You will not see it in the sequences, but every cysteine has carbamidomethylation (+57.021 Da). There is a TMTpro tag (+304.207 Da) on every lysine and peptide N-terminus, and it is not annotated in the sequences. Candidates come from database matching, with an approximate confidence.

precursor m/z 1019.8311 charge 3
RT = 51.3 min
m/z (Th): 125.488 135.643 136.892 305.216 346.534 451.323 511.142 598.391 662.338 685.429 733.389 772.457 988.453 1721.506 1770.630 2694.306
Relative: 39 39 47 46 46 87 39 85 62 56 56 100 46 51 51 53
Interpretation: NQDATEDTDVQNMNEYLSSFK
Posterior probability: 90%
Chemical formula: C117[13C]14H203N29[15N]4O48S | Calculated monoisotopic mass: 3056.4530 Da | Precursor error: +6.0 ppm | Explained intensity: 54% | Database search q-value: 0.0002 | Source protein: Chromodomain helicase DNA binding protein 3 (Chd3, B1AR17) | Position in protein: 1319-1339 | Taxon: Mus musculus
Assigned peaks: 305.216 cleaved tag, 451.323 y1, 598.391 y2, 662.338 b3, 685.429 y3, 733.389 b4, 772.457 y4

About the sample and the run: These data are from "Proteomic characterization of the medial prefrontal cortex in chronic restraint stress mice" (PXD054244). The sample was prepared from Mus musculus. Conditions of this sample: material: medial prefrontal cortex. The enzyme used for digestion was trypsin. Acquisition instrument: Orbitrap Fusion Lumos.